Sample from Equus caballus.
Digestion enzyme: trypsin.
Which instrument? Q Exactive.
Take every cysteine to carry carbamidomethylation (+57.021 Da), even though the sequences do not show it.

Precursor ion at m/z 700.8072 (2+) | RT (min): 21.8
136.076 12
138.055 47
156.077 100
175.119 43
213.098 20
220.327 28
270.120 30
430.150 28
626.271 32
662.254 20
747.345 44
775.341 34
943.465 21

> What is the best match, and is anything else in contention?
#1 REECSIPVCGGH | 99%

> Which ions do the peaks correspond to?
* 156.077 = y1
* 213.098 = y2
* 270.120 = y3
* 430.150 = y4
* 626.271 = y6
* 662.254 = b5
* 775.341 = b6
* 747.345 = a6

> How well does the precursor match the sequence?
Theoretical m/z = 700.8059, thus error = +1.8 ppm.

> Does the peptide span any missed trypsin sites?
Missed sites: 1, after R1.

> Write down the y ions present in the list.
y1, y2, y3, y4 and y6.

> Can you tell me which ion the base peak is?
The identity of the m/z 156.077 peak is y1: the last residue (H), charge 1+.